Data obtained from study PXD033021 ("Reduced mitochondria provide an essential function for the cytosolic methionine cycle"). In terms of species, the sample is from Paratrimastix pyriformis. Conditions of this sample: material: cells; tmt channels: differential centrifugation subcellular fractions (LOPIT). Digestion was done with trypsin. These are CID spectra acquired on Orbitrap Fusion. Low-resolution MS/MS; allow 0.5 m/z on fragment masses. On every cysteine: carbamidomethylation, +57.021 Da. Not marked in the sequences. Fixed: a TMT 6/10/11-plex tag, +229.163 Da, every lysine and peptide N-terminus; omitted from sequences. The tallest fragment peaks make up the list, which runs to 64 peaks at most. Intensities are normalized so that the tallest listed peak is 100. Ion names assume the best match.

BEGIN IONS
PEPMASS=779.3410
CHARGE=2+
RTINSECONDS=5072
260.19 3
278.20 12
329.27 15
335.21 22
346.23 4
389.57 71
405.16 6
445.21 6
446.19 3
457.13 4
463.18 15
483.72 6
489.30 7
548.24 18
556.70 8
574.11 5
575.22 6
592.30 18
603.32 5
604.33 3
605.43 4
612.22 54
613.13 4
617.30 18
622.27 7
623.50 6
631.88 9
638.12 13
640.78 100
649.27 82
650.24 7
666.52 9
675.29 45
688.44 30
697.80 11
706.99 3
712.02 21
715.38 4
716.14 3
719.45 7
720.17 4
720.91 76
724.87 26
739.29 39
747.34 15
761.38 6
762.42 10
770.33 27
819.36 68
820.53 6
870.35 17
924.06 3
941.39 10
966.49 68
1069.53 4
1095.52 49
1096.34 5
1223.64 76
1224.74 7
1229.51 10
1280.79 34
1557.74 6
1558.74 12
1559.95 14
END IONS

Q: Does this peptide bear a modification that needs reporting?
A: Yes: oxidation on M6.

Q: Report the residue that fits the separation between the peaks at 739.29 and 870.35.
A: The residue mass of methionine (M) is 131.04, which matches the gap of 131.06.

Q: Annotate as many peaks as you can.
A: y2 +CV 278.20, y3 +G 335.21, y4 +Q 463.18, y5 +E 592.30, y6 +M(ox) 739.29, y7 +M 870.35, y8 +A 941.39, y9 +Q 1069.53, y10 +C 1229.51, b1 +V 329.27, b2 +C 489.30, b3 +Q 617.30, b4 +A 688.44, b5 +M 819.36, b6 +M(ox) 966.49, b7 +E 1095.52, b8 +Q 1223.64, b9 +G 1280.79, y2-H2O 260.19, y4-H2O 445.21, y5-NH3 575.22, p-H2O++ 770.33, b5 13C 820.53, b7 13C 1096.34, b8 13C 1224.74

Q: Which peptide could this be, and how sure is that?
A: {"VCQAMM(ox)EQGCV": "99%"}

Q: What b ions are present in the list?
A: b1, b2, b3, b4, b5, b6, b7, b8 and b9.

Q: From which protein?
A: Glutamate dehydrogenase (PAPYR_6291, A0ABQ8UHX7), residues 437 to 447.

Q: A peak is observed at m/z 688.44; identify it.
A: Peak m/z 688.44 -> b4: the first 4 residues (VCQA), charge 1+.

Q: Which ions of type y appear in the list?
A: y2, y3, y4, y5, y6, y7, y8, y9 and y10.